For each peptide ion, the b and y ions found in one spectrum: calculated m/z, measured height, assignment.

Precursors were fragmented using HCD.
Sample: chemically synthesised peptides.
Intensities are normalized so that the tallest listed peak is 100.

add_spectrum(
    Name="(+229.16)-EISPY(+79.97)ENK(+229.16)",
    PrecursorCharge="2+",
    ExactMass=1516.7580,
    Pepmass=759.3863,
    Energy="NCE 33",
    peaks=[(359.213, 73, "b1"), (376.276, 24, "y1"), (472.297, 76, "b2"), (480.225, 12, "y5++"), (490.319, 22, "y2"), (523.742, 4, "y6++"), (559.329, 100, "b3"), (619.361, 5, "y3"), (862.391, 3, "y4"), (899.411, 1, "b5"), (959.444, 68, "y5"), (1028.454, 11, "b6"), (1046.476, 46, "y6"), (1142.497, 6, "b7"), (1159.560, 18, "y7")]
)

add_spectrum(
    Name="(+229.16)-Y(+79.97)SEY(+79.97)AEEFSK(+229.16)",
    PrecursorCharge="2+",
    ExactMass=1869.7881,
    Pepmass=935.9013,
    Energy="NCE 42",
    peaks=[(376.276, 95, "y1"), (463.308, 85, "y2"), (473.200, 100, "b1"), (560.232, 38, "b2"), (610.376, 57, "y3"), (689.274, 76, "b3"), (739.419, 31, "y4"), (868.461, 20, "y5"), (932.304, 24, "b4"), (939.498, 22, "y6"), (1003.341, 14, "b5"), (1132.384, 11, "b6"), (1398.603, 8, "y9")]
)

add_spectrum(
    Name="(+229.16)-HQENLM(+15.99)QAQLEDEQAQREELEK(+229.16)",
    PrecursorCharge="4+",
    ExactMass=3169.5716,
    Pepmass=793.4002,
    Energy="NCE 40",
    peaks=[(248.147, 9, "b2++"), (312.669, 19, "b3++"), (367.229, 28, "b1"), (369.690, 100, "b4++"), (376.276, 26, "y1"), (426.232, 52, "b5++"), (495.288, 16, "b2"), (499.750, 32, "b6++"), (505.318, 11, "y2"), (516.798, 4, "y6++"), (563.779, 13, "b7++"), (580.827, 4, "y7++"), (599.298, 6, "b8++"), (616.346, 8, "y8++"), (618.402, 13, "y3"), (624.330, 21, "b3"), (680.375, 15, "y9++"), (738.373, 59, "b4"), (744.896, 42, "y10++"), (747.445, 9, "y4"), (802.410, 27, "y11++"), (851.457, 35, "b5"), (866.931, 34, "y12++"), (876.488, 11, "y5"), (923.473, 36, "y13++"), (987.503, 19, "y14++"), (998.493, 16, "b6"), (1023.021, 18, "y15++"), (1032.589, 2, "y6"), (1087.050, 6, "y16++"), (1197.588, 2, "b8"), (1325.647, 1, "b9"), (1333.638, 4, "b20++")]
)

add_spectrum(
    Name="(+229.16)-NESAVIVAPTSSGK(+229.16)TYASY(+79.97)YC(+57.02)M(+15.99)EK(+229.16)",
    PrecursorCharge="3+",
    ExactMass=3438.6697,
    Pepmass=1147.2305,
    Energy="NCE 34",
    peaks=[(344.213, 22, "b1"), (376.276, 41, "y1"), (473.256, 38, "b2"), (505.318, 11, "y2"), (560.288, 24, "b3"), (631.325, 54, "b4"), (652.354, 3, "y3"), (730.393, 100, "b5"), (812.384, 7, "y4"), (843.477, 75, "b6"), (900.517, 17, "b14++"), (942.546, 64, "b7"), (951.041, 5, "b15++"), (975.448, 4, "y5"), (1013.583, 54, "b8"), (1027.972, 3, "y12++"), (1071.488, 3, "y13++"), (1111.607, 5, "b18++"), (1214.054, 10, "y16++"), (1249.573, 7, "y17++"), (1314.654, 4, "b20++"), (1355.649, 3, "y19++")]
)

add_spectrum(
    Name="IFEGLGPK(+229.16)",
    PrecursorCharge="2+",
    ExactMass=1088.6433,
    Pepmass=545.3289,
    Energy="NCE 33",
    peaks=[(261.160, 29, "b2"), (376.276, 25, "y1"), (447.224, 14, "b4"), (473.328, 57, "y2"), (530.350, 100, "y3"), (643.434, 10, "y4"), (700.456, 41, "y5"), (829.498, 31, "y6")]
)

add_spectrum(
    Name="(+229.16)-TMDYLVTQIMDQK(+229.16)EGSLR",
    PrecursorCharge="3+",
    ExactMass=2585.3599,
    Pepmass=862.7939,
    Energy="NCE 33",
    peaks=[(175.119, 22, "y1"), (288.203, 2, "y2"), (331.218, 11, "b1"), (432.257, 23, "y4"), (459.782, 4, "y6++"), (462.258, 6, "b2"), (523.811, 100, "y7++"), (561.299, 7, "y5"), (577.285, 45, "b3"), (646.845, 9, "y9++"), (703.387, 6, "y10++"), (740.349, 17, "b4"), (767.416, 3, "y11++"), (817.940, 14, "y12++"), (853.433, 36, "b5"), (867.474, 9, "y13++"), (918.557, 3, "y6"), (924.017, 8, "y14++"), (952.501, 18, "b6"), (1005.548, 26, "y15++"), (1013.541, 5, "b13++"), (1046.616, 8, "y7"), (1053.549, 5, "b7"), (1078.063, 10, "b14++"), (1128.582, 7, "y17++"), (1161.642, 8, "y8"), (1181.607, 7, "b8"), (1206.631, 8, "b17++"), (1292.683, 7, "y9"), (1294.691, 3, "b9"), (1540.759, 6, "b11")]
)

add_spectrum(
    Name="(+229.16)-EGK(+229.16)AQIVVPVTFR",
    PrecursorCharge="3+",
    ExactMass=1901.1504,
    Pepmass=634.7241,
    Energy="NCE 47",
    peaks=[(175.119, 65, "y1"), (310.182, 1, "y5++"), (322.187, 11, "y2"), (359.213, 18, "b1"), (387.250, 12, "b3++"), (416.234, 6, "b2"), (422.768, 19, "b4++"), (423.235, 5, "y3"), (486.798, 100, "b5++"), (522.303, 4, "y4"), (543.340, 52, "b6++"), (592.874, 29, "b7++"), (619.356, 27, "y5"), (642.408, 5, "b8++"), (718.425, 8, "y6"), (772.480, 2, "y12++"), (773.492, 3, "b3"), (817.493, 10, "y7"), (844.529, 2, "b4"), (930.577, 5, "y8"), (972.588, 5, "b5"), (1058.636, 2, "y9"), (1085.672, 2, "b6"), (1129.673, 4, "y10")]
)

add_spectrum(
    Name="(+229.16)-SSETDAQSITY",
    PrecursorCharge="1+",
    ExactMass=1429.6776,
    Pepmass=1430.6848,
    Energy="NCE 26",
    peaks=[(317.202, 4, "b1"), (404.234, 3, "b2"), (533.277, 12, "b3"), (634.325, 12, "b4"), (749.352, 84, "b5"), (820.389, 35, "b6"), (948.447, 78, "b7"), (1035.479, 73, "b8"), (1114.490, 1, "y10"), (1148.563, 100, "b9"), (1249.611, 61, "b10")]
)

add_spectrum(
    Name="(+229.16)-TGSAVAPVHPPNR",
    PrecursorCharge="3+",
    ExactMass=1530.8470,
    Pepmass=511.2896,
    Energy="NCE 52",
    peaks=[(175.119, 24, "y1"), (242.137, 3, "y4++"), (289.162, 4, "y2"), (331.218, 10, "b1"), (386.215, 26, "y3"), (388.239, 13, "b2"), (475.271, 73, "b3"), (483.267, 51, "y4"), (529.299, 3, "y10++"), (546.308, 100, "b4"), (620.326, 5, "y5"), (645.377, 46, "b5"), (716.414, 20, "b6"), (719.395, 2, "y6"), (816.448, 2, "y7")]
)

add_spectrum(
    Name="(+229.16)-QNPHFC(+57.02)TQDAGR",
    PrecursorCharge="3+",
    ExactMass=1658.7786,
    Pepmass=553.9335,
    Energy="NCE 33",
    peaks=[(120.081, 12, "F immonium"), (175.119, 12, "y1"), (232.140, 2, "y2"), (303.178, 71, "y3"), (353.695, 95, "b4++"), (358.229, 10, "b1"), (404.174, 4, "y7++"), (418.204, 11, "y4"), (427.230, 30, "b5++"), (472.272, 100, "b2"), (477.709, 7, "y8++"), (507.245, 27, "b6++"), (546.263, 21, "y5"), (557.769, 5, "b7++"), (569.324, 18, "b3"), (594.764, 14, "y10++"), (621.798, 5, "b8++"), (647.311, 42, "y6"), (679.311, 52, "b9++"), (706.383, 31, "b4"), (714.830, 5, "b10++"), (743.341, 4, "b11++"), (807.341, 72, "y7"), (853.452, 5, "b5"), (954.410, 75, "y8"), (1091.469, 6, "y9"), (1188.521, 2, "y10")]
)

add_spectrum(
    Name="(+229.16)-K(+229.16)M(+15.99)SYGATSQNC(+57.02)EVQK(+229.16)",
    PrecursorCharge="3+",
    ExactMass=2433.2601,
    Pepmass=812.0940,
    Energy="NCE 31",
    peaks=[(294.218, 4, "b1++"), (376.276, 66, "y1"), (411.251, 7, "b3++"), (492.783, 12, "b4++"), (503.763, 5, "y6++"), (504.334, 100, "y2"), (521.294, 7, "b5++"), (556.812, 21, "b6++"), (587.428, 4, "b1"), (603.403, 70, "y3"), (607.336, 30, "b7++"), (650.852, 24, "b8++"), (714.881, 25, "b9++"), (732.445, 42, "y4"), (771.903, 29, "b10++"), (851.918, 12, "b11++"), (892.476, 45, "y5"), (916.440, 32, "b12++"), (965.974, 16, "b13++"), (1006.519, 47, "y6"), (1030.003, 13, "b14++"), (1041.580, 4, "b5"), (1112.617, 10, "b6"), (1134.578, 14, "y7"), (1213.665, 8, "b7"), (1221.609, 19, "y8"), (1300.697, 5, "b8"), (1322.657, 6, "y9"), (1428.756, 5, "b9"), (1450.716, 5, "y11")]
)